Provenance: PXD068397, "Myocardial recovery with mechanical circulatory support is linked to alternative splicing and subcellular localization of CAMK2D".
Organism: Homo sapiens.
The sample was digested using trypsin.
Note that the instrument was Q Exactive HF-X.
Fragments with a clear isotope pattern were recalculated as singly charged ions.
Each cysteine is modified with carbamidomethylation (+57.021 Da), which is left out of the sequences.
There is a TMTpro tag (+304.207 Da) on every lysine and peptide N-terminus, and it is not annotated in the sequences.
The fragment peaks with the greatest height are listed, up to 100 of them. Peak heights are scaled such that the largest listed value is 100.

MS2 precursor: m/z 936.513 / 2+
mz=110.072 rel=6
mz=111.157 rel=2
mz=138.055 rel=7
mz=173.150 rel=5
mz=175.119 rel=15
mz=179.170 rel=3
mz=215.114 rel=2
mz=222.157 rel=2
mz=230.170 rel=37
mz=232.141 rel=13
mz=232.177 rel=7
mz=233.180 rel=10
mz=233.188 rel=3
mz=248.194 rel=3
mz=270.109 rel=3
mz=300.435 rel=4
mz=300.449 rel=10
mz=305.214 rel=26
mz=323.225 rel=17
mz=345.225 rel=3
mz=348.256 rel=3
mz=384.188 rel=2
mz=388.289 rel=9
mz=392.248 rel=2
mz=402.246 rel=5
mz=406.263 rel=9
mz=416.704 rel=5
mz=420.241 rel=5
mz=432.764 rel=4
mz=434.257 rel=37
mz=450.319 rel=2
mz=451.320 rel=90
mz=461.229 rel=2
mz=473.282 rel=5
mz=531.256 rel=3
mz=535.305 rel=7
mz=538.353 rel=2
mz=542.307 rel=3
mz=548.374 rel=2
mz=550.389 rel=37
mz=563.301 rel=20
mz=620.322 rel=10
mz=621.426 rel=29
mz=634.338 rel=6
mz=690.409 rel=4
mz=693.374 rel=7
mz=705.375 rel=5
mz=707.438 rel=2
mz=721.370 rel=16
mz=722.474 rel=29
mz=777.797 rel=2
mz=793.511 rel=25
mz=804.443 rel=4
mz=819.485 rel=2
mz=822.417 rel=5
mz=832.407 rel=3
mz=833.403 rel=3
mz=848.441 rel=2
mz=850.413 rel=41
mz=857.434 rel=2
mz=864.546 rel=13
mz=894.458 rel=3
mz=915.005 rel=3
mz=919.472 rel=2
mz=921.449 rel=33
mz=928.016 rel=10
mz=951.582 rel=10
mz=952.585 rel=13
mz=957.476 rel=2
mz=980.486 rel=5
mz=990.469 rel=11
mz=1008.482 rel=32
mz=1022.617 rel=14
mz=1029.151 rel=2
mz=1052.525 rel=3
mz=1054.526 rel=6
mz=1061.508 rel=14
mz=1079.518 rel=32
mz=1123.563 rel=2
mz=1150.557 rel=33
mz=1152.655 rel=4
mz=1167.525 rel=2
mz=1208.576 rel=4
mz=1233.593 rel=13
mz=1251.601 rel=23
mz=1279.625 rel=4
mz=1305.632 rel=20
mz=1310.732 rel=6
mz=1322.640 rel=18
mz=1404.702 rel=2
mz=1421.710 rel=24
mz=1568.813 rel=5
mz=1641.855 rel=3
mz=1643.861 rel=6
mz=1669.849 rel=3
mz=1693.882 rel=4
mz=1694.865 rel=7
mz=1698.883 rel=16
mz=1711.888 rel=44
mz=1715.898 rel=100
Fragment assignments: y1 +K at 451.320, y2 +V at 550.389, y3 +A at 621.426, y4 +T at 722.474, y5 +A at 793.511, y6 +A at 864.546, y7 +S at 951.582, y8 +A at 1022.617, b1 +E at 434.257, b2 +E at 563.301, b3 +G at 620.322, b4 +T at 721.370, b5 +E at 850.413, b6 +A at 921.449, b7 +S at 1008.482, b8 +A at 1079.518, b9 +A at 1150.557, b10 +T at 1251.601, b11 +A at 1322.640, b12 +V at 1421.710, b5-H2O at 832.407, b7-H2O at 990.469, b8-H2O at 1061.508, b10-H2O at 1233.593, a1 at 406.263, a2 at 535.305, a4 at 693.374, a5 at 822.417, a7 at 980.486, cleaved tag at 305.214
Top hit: EEGTEASAATAVK
Probability: 0.99
Explained intensity: 56%
Taxon: Homo sapiens
Termini: one end was not made by the enzyme
Residues the ladder does not order: none